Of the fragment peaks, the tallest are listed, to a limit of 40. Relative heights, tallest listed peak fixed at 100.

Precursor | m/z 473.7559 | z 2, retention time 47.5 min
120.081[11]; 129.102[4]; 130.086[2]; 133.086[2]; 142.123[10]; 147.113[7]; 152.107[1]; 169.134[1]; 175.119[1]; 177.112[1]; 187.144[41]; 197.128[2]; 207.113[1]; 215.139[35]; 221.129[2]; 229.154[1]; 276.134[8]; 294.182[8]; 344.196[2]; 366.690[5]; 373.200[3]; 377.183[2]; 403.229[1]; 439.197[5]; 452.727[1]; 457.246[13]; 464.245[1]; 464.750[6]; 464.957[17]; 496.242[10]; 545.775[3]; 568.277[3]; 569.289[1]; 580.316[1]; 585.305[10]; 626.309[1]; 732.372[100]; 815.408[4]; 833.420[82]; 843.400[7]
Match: ITFQYFK
Confidence in the match: 99%
Next best: none in contention
PTMs: none | Formula: C48H67N9O11 | Calculated monoisotopic mass: 945.4960 Da | Matched intensity: 83% | Measured neutral mass: 945.497 Da | Order taken from the database: none
Fragment assignments:
120.081[11] imm(F); 129.102[4] y1-H2O; 130.086[2] y1-NH3; 133.086[2] ?; 142.123[10] ?; 147.113[7] y1; 152.107[1] ?; 169.134[1] ?; 175.119[1] ?; 177.112[1] ?; 187.144[41] a2; 197.128[2] b2-H2O; 207.113[1] ?; 215.139[35] b2; 221.129[2] ?; 229.154[1] ?; 276.134[8] internal-FQ; 294.182[8] y2; 344.196[2] b3-H2O; 366.690[5] y5++; 373.200[3] ?; 377.183[2] internal-TFQ; 403.229[1] ?; 439.197[5] internal-FQY; 452.727[1] ?; 457.246[13] y3; 464.245[1] ?; 464.750[6] precursor-H2O++; 464.957[17] ?; 496.242[10] ?; 545.775[3] ?; 568.277[3] y4-NH3; 569.289[1] ?; 580.316[1] ?; 585.305[10] y4; 626.309[1] ?; 732.372[100] y5; 815.408[4] y6-H2O; 833.420[82] y6; 843.400[7] ?

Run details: Sampled organism(s): Homo sapiens. Precursors were fragmented using HCD.